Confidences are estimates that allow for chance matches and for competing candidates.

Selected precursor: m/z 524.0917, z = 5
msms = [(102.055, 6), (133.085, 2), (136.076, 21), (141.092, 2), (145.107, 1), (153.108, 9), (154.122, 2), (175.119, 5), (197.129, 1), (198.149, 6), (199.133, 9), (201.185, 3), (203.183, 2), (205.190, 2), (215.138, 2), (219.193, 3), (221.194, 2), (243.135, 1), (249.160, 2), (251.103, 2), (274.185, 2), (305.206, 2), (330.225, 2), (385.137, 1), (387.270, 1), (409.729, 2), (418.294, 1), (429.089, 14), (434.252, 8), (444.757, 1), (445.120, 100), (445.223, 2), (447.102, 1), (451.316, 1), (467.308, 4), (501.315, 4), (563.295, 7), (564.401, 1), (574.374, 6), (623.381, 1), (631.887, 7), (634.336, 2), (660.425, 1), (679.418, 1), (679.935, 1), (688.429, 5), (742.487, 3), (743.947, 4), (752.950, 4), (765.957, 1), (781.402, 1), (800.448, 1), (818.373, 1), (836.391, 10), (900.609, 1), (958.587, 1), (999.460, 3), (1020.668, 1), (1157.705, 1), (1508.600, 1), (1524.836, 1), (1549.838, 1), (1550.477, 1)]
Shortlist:
* [iTRAQ8plex]-EEASDYLELDTIK[iTRAQ8plex]NLVR (very high, 99%)
PTMs: an iTRAQ 8-plex tag on the N-terminus and an iTRAQ 8-plex tag on K13
Theoretical neutral mass: 2615.4268 Da
Intensity explained: 35%
Bond coverage: 14 of 16
Protein match: Endoplasmin (Hsp90b1, Q66HD0)
Interpreted peaks: 102.06: imm(E), 136.08: imm(Y), 175.12: y1, 274.19: y2, 305.21: intact tag, 387.27: y3, 434.25: b1, 467.31: y5(2+), 501.32: y4, 563.30: b2, 574.37: y7(2+), 623.38: y8-NH3(2+), 631.89: y8(2+), 634.34: b3, 660.43: internal IK[iTRAQ8plex]N, 679.42: y9-H2O(2+), 688.43: y9(2+), 743.95: y10-H2O(2+), 752.95: y10(2+), 818.37: b5-H2O, 836.39: b5, 999.46: b6

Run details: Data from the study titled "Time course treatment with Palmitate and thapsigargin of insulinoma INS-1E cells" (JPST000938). Organism(s): Rattus rattus. Conditions of this sample: material: INS-1E insulinoma cells; strain: INS-1E. The protein sample was treated with trypsin for digestion. Tandem mass spectra were obtained on LTQ Orbitrap Velos by means of HCD fragmentation.